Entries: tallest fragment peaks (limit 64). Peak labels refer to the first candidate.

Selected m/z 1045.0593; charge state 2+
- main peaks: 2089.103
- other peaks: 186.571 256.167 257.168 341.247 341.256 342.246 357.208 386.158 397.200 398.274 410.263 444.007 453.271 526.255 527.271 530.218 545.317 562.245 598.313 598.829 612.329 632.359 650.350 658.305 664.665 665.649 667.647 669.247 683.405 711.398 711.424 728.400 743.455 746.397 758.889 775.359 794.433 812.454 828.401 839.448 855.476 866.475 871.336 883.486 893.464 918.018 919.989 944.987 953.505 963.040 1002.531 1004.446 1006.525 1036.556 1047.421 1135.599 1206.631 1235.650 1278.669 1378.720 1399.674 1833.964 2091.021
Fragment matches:
* 632.359 = y6
* 746.397 = y7
* 893.464 = y8
* 1135.599 = y10
* 1206.631 = y11
* 1378.720 = y13
* 1833.964 = y18
* 256.167 = b3
* 612.329 = b7
* 711.398 = b8
* 812.454 = b9
* 883.486 = b10
* 357.208 = y3-H2O
* 728.400 = y7-H2O
* 794.433 = b9-H2O
* 683.405 = a8
* 1036.556 = parent-NH3²⁺
* 2089.103 = parent
Assignment: LAAIGGEVTAAELFNSGIIDK, 90%
Modifications: none
Error: -3.0 ppm
Matched intensity: 61%
Bond coverage: 9 of 20
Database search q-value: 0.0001
Protein match: Epiplakin 1 (EPPK1, A0A3Q1LMV9)
Location: 1846-1866
Protein's organism: Bos taurus

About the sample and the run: Species sampled: Bos taurus. Sample conditions: strain: Holstein (donor dams); material: pooled embryos; setting: developed in vivo; time: blastocyst. The digest was prepared with trypsin. Acquisition instrument: timsTOF Pro.